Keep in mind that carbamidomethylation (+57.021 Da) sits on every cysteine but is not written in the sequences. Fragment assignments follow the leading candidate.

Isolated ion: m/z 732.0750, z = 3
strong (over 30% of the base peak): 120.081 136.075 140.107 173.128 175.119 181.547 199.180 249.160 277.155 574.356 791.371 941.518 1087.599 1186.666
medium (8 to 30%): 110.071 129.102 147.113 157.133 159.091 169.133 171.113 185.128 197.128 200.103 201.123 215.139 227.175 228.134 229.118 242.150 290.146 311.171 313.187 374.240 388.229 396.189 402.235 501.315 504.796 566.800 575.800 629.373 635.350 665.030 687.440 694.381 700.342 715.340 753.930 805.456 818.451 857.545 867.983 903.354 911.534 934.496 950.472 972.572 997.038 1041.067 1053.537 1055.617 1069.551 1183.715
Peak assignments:
m/z 175.119: y1+ +R
m/z 388.229: y4+ +AAA
m/z 501.315: y5+ +L
m/z 629.373: y6+ +Q
m/z 1055.617: y9+ +ELK(+56.03)
m/z 1183.715: y10+ +K
m/z 753.930: y12++ +HW
m/z 818.451: y13++ +E
m/z 867.983: y14++ +V
m/z 941.518: y15++ +F
m/z 1041.067: y17++ +AQ
m/z 694.381: y17+++
m/z 185.128: b2+ +LA
m/z 313.187: b3+ +Q
m/z 997.038: y16-NH3++
m/z 157.133: a2+
m/z 110.071: imm(H)
m/z 120.081: imm(F)
m/z 159.091: imm(W)
Top candidate: LAQFVEHWKELK(+56.03)QLAAAR (80%); or other (20%)

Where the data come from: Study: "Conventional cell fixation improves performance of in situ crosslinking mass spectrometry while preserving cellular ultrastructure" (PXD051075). Species listed for the study: Escherichia coli and Homo sapiens. Sample details: strain: A549; material: cells; treatment: no fixation; dose: 1 mM labeling reagent; time: 30 min labeling; medium: Ham's F-12K with 10% FBS. Digestion protease: trypsin. The measurements used Orbitrap Eclipse as the mass spectrometer and HCD for fragmentation.